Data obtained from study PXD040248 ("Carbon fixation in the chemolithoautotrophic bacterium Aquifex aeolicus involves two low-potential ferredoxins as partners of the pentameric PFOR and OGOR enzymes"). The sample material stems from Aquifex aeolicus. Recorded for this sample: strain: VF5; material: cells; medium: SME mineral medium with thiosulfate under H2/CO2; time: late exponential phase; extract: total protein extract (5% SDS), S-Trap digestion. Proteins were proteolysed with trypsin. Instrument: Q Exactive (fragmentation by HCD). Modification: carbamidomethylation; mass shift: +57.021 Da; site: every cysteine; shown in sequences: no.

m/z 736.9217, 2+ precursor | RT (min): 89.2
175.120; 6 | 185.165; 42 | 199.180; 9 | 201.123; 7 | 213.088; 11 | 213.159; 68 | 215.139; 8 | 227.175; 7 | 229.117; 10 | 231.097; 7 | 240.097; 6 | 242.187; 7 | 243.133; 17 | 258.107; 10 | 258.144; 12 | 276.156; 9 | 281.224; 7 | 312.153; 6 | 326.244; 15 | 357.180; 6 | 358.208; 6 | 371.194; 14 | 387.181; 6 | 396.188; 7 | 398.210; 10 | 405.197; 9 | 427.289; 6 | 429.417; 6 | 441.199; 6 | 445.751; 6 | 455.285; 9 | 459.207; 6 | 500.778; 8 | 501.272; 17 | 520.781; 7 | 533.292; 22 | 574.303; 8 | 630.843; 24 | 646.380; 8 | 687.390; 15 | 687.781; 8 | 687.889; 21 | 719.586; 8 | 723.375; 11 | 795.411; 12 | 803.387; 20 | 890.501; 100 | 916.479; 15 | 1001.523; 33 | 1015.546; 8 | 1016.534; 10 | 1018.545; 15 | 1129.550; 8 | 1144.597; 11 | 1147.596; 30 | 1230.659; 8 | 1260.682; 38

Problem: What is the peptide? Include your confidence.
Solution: VLLEQPFIKEEK
Match confidence: near certain

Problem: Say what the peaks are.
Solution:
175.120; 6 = n/a | 185.165; 42 = a2 | 199.180; 9 = internal LL-CO | 201.123; 7 = n/a | 213.088; 11 = n/a | 213.159; 68 = b2 | 215.139; 8 = internal LE-CO | 227.175; 7 = internal LL | 229.117; 10 = n/a | 231.097; 7 = n/a | 240.097; 6 = internal EQ-H2O | 242.187; 7 = internal IK | 243.133; 17 = internal LE | 258.107; 10 = internal EQ | 258.144; 12 = y2-H2O | 276.156; 9 = y2 | 281.224; 7 = n/a | 312.153; 6 = n/a | 326.244; 15 = b3 | 357.180; 6 = n/a | 358.208; 6 = n/a | 371.194; 14 = internal LEQ | 387.181; 6 = y3-H2O | 396.188; 7 = n/a | 398.210; 10 = n/a | 405.197; 9 = y3 | 427.289; 6 = a4 | 429.417; 6 = n/a | 441.199; 6 = n/a | 445.751; 6 = y7++ | 455.285; 9 = b4 | 459.207; 6 = n/a | 500.778; 8 = y8-H2O++ | 501.272; 17 = y8-NH3++ | 520.781; 7 = n/a | 533.292; 22 = y4 | 574.303; 8 = y9++ | 630.843; 24 = y10++ | 646.380; 8 = y5 | 687.390; 15 = y11++ | 687.781; 8 = n/a | 687.889; 21 = y11++ isotope | 719.586; 8 = n/a | 723.375; 11 = n/a | 795.411; 12 = n/a | 803.387; 20 = n/a | 890.501; 100 = y7 | 916.479; 15 = n/a | 1001.523; 33 = y8-NH3 | 1015.546; 8 = n/a | 1016.534; 10 = n/a | 1018.545; 15 = y8 | 1129.550; 8 = n/a | 1144.597; 11 = n/a | 1147.596; 30 = y9 | 1230.659; 8 = n/a | 1260.682; 38 = y10

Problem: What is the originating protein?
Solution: Elongation factor Ts (tsf, O66930), residues 252 to 263.

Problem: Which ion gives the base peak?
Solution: m/z 890.501: y7, the last 7 residues (PFIKEEK), charge 1+.

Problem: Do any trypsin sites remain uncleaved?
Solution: 1: after K9.